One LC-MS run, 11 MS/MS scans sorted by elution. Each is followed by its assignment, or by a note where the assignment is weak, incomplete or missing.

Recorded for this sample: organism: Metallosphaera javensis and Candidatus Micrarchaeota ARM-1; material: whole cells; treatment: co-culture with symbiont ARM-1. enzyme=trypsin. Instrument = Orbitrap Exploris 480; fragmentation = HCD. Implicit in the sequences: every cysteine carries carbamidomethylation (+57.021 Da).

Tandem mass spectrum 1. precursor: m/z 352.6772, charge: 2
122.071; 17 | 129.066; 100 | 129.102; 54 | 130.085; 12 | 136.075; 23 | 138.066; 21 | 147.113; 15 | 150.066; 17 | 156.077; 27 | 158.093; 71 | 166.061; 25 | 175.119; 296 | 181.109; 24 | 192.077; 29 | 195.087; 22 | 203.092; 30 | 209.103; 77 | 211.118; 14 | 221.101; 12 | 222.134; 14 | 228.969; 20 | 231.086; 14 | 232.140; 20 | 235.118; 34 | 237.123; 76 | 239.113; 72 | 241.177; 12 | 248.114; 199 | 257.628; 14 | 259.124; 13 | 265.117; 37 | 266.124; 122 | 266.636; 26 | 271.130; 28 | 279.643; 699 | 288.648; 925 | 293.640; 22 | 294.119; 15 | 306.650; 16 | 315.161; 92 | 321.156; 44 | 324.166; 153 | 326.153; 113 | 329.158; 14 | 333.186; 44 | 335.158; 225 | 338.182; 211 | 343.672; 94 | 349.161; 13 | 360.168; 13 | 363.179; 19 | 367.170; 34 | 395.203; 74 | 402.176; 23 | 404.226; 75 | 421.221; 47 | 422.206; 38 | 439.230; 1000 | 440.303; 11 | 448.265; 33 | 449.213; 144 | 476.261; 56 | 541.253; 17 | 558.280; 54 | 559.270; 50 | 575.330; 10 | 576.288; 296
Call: no peptide assigned

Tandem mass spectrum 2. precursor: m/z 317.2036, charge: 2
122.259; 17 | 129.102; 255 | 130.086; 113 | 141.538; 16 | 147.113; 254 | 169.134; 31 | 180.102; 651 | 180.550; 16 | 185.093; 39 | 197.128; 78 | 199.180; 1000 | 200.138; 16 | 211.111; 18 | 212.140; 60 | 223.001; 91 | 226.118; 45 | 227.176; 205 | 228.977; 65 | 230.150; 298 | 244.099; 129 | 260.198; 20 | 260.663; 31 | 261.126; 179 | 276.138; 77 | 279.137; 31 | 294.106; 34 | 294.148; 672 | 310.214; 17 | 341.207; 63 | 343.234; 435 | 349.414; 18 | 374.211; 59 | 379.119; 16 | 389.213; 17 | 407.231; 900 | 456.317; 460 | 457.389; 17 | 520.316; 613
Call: unassigned

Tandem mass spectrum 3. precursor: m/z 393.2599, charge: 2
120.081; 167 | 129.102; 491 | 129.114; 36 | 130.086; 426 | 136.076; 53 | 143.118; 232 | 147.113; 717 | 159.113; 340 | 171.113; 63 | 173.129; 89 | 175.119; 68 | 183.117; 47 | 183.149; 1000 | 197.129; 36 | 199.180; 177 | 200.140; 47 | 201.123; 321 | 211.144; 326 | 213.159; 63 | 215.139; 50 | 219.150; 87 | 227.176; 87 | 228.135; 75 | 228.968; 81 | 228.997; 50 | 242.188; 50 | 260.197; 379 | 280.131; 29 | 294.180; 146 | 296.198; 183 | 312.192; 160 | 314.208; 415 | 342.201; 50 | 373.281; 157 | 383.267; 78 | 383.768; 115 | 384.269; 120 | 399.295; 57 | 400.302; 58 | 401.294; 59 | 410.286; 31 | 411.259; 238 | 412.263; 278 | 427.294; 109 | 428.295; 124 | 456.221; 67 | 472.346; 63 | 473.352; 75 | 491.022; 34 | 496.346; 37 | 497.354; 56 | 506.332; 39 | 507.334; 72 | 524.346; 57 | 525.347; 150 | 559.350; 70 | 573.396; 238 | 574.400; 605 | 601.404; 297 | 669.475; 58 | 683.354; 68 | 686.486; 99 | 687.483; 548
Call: none found

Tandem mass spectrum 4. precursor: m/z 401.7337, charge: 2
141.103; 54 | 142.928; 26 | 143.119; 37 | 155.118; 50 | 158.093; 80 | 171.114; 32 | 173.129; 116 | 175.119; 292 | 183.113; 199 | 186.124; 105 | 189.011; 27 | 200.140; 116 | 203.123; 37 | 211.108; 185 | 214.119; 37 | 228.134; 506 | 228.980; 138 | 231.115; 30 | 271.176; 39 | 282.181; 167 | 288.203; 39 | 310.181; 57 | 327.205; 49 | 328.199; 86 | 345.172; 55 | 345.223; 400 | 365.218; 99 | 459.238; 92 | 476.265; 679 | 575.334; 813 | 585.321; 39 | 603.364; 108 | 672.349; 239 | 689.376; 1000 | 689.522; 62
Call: INVMGLR
Probability: 98%
Monoisotopic mass: 801.4531 Da
Cleavages seen: 6 of 6
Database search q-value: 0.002
Peaks accounted for: {"GL-CO internal": 143.12, "y1-NH3": 158.09, "GL internal": 171.11, "y1": 175.12, "NV-CO internal": 186.12, "a2": 200.14, "VM-CO internal": 203.12, "b2-NH3": 211.11, "NV internal": 214.12, "b2": 228.13, "VM internal": 231.12, "y2-NH3": 271.18, "y2": 288.20, "b3": 327.21, "y3-NH3": 328.20, "y3": 345.22, "y4-NH3": 459.24, "y4": 476.27, "y5": 575.33, "y6-NH3": 672.35, "y6": 689.38}

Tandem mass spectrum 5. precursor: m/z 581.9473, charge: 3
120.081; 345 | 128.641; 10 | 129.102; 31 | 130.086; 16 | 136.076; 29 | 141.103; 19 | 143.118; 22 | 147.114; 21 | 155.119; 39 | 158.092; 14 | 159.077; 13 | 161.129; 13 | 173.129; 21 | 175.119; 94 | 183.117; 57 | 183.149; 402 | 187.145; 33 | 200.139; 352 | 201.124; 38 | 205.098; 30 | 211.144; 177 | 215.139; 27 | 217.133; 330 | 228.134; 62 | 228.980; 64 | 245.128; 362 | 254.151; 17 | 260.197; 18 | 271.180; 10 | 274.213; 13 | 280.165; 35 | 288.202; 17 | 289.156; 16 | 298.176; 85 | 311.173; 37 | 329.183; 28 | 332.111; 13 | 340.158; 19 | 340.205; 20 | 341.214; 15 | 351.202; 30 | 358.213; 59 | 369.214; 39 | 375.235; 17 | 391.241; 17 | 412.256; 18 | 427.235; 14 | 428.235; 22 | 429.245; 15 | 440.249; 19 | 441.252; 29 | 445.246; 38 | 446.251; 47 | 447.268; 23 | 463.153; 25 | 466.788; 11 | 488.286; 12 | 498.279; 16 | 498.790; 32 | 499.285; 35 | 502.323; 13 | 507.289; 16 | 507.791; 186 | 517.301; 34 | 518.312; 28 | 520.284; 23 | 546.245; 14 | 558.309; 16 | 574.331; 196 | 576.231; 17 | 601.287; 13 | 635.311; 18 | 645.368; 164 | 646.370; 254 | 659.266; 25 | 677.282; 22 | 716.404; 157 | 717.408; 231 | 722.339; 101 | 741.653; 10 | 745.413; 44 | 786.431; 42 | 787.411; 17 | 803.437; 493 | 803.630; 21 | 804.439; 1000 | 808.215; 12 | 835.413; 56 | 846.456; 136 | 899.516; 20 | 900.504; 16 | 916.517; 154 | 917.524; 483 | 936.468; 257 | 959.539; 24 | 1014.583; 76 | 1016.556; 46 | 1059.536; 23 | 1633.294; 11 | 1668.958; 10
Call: unassigned

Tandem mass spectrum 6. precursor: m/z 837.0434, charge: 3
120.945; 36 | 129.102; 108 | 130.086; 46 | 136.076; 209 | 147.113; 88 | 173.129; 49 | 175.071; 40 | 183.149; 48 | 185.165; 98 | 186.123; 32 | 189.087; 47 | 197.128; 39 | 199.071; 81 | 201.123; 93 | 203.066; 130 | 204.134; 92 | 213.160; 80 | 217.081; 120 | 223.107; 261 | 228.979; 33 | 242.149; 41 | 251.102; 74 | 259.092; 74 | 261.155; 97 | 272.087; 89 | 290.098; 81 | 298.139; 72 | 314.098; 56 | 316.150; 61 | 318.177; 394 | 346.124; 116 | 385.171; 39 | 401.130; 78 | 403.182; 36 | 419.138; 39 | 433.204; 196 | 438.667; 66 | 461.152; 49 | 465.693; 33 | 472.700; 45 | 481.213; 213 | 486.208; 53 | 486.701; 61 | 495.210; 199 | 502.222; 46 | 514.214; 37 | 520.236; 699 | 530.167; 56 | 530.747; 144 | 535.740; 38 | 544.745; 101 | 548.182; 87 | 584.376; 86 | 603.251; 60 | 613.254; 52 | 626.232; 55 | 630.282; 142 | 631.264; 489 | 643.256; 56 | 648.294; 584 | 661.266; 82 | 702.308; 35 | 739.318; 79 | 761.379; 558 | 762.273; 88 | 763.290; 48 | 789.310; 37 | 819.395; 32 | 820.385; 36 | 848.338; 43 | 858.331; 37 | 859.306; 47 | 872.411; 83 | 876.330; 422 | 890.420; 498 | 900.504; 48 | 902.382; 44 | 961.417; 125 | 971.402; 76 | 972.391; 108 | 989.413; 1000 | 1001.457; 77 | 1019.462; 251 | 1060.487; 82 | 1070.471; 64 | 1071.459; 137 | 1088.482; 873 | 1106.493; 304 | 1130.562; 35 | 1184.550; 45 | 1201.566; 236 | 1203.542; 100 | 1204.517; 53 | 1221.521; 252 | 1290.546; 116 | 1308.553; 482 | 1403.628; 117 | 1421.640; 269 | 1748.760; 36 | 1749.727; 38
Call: unassigned

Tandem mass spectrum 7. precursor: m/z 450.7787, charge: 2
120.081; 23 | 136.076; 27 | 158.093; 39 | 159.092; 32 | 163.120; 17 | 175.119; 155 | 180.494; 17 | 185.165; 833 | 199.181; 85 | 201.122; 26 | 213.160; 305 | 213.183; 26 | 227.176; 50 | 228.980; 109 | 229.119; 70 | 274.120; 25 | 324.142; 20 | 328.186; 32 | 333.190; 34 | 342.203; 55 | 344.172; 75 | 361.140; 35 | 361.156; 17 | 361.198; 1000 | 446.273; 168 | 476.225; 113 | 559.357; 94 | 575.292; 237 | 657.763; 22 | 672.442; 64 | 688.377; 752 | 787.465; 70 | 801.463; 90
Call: LDLILASR
Probability: 98%
Monoisotopic mass: 899.5440 Da
Cleavages seen: 6 of 7
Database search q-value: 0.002
Peaks accounted for: {"y1-NH3": 158.09, "y1": 175.12, "a2": 201.12, "b2": 229.12, "y3": 333.19, "b3": 342.20, "y4": 446.27, "y5": 559.36, "y6": 672.44, "y7": 787.47}

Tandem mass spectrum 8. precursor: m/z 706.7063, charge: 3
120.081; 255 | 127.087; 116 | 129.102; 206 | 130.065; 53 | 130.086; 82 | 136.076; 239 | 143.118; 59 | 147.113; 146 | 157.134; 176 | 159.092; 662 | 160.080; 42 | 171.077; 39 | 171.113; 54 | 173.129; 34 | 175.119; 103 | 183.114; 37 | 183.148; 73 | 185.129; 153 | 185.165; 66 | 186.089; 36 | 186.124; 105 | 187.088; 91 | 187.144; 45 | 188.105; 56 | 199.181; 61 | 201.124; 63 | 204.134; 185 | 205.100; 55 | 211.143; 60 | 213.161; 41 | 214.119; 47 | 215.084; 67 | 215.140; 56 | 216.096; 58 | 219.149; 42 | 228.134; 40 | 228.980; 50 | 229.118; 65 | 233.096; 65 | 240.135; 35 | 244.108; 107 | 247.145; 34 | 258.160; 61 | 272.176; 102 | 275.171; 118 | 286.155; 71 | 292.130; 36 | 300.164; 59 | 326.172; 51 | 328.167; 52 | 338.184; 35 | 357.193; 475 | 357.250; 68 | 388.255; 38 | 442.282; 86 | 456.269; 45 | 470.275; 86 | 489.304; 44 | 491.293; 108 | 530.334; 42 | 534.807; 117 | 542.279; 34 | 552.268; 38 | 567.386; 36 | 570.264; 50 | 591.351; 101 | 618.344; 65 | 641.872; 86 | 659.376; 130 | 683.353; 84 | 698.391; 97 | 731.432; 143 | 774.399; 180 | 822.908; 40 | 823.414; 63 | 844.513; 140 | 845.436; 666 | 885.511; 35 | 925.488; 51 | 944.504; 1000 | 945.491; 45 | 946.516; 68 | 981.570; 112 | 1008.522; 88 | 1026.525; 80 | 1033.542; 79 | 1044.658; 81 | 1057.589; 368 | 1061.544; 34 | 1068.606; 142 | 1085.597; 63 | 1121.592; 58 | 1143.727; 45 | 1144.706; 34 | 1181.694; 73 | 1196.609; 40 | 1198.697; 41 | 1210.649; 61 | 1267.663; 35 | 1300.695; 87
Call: no peptide assigned
Part of the spectrum fits: LGWIVADEEIIR [z=2] - b2 171.11, y1 175.12, b3 357.19, b4 470.28, y4 530.33, y5 659.38, y6 774.40, y7 845.44, y8 944.50, y9 1057.59, y11 1300.70

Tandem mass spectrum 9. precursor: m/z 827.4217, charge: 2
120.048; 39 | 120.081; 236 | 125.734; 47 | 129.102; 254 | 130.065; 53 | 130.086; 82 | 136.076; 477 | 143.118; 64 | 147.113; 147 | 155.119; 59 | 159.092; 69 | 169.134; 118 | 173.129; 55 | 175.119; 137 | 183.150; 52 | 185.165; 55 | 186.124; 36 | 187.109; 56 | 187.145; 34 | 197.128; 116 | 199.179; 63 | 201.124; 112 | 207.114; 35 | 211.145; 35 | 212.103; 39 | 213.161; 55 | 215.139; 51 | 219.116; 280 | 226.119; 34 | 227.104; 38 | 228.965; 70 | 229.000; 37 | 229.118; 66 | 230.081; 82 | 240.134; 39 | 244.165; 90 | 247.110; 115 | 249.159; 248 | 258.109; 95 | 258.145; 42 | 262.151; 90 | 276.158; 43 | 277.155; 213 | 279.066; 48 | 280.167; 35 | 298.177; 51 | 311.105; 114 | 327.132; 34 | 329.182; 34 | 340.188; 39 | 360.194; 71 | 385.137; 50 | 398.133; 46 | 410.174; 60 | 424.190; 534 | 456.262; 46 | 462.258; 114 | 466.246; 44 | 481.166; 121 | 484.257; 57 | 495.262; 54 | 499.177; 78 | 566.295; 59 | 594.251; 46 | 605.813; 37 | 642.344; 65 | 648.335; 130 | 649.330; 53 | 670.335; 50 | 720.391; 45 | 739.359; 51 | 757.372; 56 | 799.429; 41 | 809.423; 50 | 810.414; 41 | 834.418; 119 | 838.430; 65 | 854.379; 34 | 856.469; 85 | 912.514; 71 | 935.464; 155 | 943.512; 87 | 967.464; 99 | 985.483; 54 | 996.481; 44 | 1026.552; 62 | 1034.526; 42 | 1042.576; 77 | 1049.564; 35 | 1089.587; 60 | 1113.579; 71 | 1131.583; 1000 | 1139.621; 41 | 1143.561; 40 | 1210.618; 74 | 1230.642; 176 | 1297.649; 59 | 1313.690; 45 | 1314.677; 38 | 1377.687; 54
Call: not identified

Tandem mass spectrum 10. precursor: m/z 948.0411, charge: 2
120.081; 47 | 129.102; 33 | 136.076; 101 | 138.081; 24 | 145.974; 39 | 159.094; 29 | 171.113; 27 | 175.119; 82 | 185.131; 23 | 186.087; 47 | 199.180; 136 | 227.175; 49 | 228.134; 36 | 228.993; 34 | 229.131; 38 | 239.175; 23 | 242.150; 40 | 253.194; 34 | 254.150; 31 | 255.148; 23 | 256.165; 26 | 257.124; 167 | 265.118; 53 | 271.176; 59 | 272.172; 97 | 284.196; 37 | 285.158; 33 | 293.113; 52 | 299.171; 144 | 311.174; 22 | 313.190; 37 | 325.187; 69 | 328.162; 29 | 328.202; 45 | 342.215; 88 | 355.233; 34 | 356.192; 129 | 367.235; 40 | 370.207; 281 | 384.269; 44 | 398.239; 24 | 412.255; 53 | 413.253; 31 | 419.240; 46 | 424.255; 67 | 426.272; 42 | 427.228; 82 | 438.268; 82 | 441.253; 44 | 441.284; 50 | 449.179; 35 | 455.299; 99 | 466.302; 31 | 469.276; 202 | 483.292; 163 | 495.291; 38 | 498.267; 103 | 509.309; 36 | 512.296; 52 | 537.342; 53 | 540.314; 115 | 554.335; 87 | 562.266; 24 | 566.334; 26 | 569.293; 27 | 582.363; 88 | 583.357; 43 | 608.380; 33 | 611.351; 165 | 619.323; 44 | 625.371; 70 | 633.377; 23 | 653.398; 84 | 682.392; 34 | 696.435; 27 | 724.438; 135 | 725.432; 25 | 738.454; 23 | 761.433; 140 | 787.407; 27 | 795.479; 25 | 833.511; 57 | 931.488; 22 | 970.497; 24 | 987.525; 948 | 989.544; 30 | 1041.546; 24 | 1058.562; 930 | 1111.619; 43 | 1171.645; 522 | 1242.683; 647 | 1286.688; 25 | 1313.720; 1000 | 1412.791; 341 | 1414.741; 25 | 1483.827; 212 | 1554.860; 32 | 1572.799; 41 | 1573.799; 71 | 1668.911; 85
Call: no confident match

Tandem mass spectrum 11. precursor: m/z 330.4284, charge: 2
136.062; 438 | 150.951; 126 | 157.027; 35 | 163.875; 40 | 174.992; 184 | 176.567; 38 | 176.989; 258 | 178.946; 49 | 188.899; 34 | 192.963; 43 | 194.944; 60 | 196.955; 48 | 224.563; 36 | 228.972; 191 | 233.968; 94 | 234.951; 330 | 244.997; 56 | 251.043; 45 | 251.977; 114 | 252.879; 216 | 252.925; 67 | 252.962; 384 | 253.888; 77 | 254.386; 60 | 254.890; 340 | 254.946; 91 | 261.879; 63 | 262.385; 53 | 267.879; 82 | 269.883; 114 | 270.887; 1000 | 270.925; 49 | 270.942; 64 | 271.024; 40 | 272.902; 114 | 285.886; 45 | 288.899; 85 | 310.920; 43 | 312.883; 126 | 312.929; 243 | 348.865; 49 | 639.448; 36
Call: no confident match